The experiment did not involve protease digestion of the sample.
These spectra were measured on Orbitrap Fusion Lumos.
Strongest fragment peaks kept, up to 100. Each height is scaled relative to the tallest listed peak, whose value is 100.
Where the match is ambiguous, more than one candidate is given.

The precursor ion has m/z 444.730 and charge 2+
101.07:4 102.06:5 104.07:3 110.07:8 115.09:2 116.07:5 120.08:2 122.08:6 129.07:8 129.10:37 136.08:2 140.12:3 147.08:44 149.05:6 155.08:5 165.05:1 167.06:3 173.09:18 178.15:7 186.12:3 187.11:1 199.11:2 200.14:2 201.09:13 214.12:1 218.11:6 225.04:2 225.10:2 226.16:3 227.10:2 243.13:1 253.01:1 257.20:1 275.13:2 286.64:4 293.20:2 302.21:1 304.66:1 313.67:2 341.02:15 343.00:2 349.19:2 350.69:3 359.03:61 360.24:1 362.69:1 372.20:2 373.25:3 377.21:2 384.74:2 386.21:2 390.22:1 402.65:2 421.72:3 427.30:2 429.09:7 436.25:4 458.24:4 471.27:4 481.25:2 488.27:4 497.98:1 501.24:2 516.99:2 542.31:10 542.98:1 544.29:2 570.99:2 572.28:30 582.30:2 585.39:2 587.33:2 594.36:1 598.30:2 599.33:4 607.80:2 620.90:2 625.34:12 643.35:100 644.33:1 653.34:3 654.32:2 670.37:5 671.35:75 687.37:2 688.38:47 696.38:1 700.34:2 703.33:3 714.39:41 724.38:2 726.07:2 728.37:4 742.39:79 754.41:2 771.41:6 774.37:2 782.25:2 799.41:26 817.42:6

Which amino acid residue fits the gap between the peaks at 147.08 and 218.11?
The distance between the peaks is 71.03, which fits the residue mass of alanine (A), 71.04.

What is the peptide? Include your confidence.
AETRNVAGA (99%)

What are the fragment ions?
147.08 y2+ +GA, 218.11 y3+ +A, 587.33 y6+ +RNV, 688.38 y7+ +T, 817.42 y8+ +E, 201.09 b2+ +AE, 458.24 b4+ +TR, 572.28 b5+ +N, 286.64 b5++, 671.35 b6+ +V, 742.39 b7+ +A, 799.41 b8+ +G, 129.07 y2-H2O+, 670.37 y7-H2O+, 653.34 b6-H2O+, 654.32 b6-NH3+, 724.38 b7-H2O+, 362.69 b7-H2O++, 173.09 a2+, 544.29 a5+, 643.35 a6+, 714.39 a7+, 771.41 a8+, 186.12 NV-CO internal, 214.12 NV internal, 372.20 TRN internal, 471.27 TRNV internal, 501.24 ETRN internal, 102.06 Imm-E

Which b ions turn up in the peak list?
b2, b4, b5, b6, b7 and b8.

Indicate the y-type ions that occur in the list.
y2, y3, y6, y7 and y8.

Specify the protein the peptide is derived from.
tRNA (guanine-N(7)-)-methyltransferase (METTL1, Q9UBP6), residues 3 to 11.

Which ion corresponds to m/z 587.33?
m/z 587.33 is identified as y6+, representing the last 6 residues (RNVAGA), charge 1+.